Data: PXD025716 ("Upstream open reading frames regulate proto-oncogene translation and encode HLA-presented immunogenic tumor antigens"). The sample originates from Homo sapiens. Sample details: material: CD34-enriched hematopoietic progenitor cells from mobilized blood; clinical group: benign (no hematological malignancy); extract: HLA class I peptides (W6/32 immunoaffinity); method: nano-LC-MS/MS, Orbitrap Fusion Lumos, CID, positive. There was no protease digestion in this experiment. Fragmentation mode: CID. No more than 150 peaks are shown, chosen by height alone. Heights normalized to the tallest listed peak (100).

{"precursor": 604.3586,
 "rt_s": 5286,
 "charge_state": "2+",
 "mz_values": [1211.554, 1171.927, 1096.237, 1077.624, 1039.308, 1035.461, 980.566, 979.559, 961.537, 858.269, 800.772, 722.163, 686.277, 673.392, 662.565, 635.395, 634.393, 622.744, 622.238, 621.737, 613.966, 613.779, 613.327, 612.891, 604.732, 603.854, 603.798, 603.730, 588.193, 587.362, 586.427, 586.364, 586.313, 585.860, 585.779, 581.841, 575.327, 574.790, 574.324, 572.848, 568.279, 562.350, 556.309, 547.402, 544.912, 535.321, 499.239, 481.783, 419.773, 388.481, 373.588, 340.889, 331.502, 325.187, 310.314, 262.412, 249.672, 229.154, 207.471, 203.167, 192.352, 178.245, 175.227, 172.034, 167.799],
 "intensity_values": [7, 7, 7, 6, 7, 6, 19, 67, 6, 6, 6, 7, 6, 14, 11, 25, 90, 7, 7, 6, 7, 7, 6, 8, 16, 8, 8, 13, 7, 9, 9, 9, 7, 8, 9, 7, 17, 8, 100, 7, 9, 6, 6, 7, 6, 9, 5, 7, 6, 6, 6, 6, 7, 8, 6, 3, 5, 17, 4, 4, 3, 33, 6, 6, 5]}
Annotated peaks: 229.154 is y2+; 574.324 is y5+; 673.392 is y6+; 325.187 is b4+; 535.321 is b6+; 634.393 is b7+; 979.559 is b10+; 556.309 is y5-H2O+; 575.327 is y5+ M+1; 635.395 is b7+ M+1; 980.566 is b10+ M+1
Shortlist:
1) GPIGPIVPFTPI	0.90
Modified residues: none
Precursor mass error: +1.2 ppm
Cleavages seen: 4 of 11
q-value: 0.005
From protein: Ubiquilin-2 (UBQLN2, Q9UHD9)
Organism: Homo sapiens
Observed mass: 1206.703 Da
Residues whose order the peaks leave open: G1-G4, P5-I6, P8-T10, P11-I12